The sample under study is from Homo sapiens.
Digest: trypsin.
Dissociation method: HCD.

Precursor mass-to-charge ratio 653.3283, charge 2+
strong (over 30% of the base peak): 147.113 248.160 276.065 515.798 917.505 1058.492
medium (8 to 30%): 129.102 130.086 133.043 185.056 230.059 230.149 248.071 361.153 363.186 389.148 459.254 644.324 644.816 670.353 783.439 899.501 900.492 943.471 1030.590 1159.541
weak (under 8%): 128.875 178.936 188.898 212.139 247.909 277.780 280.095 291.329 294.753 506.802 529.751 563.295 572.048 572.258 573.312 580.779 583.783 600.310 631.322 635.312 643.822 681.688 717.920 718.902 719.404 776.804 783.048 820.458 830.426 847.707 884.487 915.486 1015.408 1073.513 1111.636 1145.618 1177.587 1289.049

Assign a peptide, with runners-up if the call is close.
{"C(+57.02)DLPTRTVDTK": "99%"}

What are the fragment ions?
y1 147.113, y2 248.160, y3 363.186, y6 719.404, y7 820.458, y8 917.505, y8^2 459.254, y9 1030.590, y9^2 515.798, y10 1145.618, y10^2 573.312, b2 276.065, b3 389.148, b8 943.471, b9 1058.492, b9^2 529.751, b10 1159.541, y1-H2O 129.102, y1-NH3 130.086, y2-H2O 230.149, y8-H2O 899.501, a1 133.043, a2 248.071, a3 361.153, prec-H2O^2 644.324, prec-NH3^2 644.816, int PTRTVD 670.353